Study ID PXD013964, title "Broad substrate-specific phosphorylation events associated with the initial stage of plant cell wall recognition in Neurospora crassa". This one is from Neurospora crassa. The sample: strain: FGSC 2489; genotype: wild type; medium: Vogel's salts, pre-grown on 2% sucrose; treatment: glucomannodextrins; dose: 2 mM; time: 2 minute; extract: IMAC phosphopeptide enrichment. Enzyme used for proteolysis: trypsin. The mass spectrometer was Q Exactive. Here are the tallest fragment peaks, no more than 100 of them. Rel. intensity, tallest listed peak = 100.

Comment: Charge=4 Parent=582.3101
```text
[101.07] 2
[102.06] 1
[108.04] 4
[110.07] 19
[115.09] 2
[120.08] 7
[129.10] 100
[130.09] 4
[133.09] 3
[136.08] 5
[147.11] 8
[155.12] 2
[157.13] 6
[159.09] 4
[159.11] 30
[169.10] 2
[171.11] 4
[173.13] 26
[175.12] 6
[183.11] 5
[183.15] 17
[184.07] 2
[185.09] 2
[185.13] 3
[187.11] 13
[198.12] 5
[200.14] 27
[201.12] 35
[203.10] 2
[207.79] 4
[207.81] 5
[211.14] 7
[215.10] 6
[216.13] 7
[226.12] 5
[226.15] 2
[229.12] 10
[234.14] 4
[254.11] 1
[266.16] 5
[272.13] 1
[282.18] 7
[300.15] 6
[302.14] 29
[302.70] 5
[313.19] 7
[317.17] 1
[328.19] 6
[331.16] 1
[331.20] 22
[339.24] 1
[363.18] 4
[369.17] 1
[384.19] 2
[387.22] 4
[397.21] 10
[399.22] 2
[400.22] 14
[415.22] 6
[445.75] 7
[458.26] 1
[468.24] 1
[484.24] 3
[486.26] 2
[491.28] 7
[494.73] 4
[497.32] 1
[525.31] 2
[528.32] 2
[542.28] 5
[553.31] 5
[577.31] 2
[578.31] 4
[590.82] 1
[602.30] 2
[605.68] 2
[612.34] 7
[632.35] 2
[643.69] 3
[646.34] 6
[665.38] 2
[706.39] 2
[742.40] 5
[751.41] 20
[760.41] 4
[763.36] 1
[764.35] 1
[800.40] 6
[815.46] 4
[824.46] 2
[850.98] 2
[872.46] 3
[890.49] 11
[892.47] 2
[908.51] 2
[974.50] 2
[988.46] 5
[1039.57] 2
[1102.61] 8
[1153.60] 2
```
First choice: ISVDIAKPIADSKPQHKS[+79.9663]PSK
ID confidence: 98%
Other possibilities: none close
Modifications: phosphorylation on S18
Molecular formula: C99H169N28O34P
Calculated mass: 2325.2094 Da
Precursor error: +0.8 ppm
Explained intensity: 61%
Bonds covered: 9 of 20
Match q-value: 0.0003
Organism: Neurospora crassa
Neutral mass: 2325.211 Da
Order taken from the database: I1-S2, V3-D4, I5-K7, P8-D11, S12-K13, P14-Q15, H16-S18
Peak labels:
129.10: y1-H2O
201.12: b2
302.14: internal-SVD
173.13: a2
331.20: y3
751.41: y14-H3PO4 2+
110.07: immonium H
400.22: y4-H3PO4
890.49: y8-H3PO4
397.21: b4-H2O
147.11: y1
216.13: y2-H2O
612.34: internal-PIADSK
282.18: b3-H2O
491.28: internal-KPQH
313.19: y3-H2O
445.75: y8-H3PO4 2+
328.19: internal-VDI
415.22: b4
300.15: internal-DIA
800.40: y14 2+
646.34: y12-H3PO4 2+
183.11: b2-H2O
988.46: y8
494.73: y8 2+
387.22: a4
130.09: y1-NH3
363.18: internal-PQH
815.46: y15-H3PO4 2+
234.14: y2
484.24: internal-PIADS
602.30: y10 2+
665.38: y6-H3PO4
399.22: internal-VDIA
528.32: y5-H3PO4
101.07: immonium Q
331.16: internal-DSK
339.24: internal-KPI
763.36: y6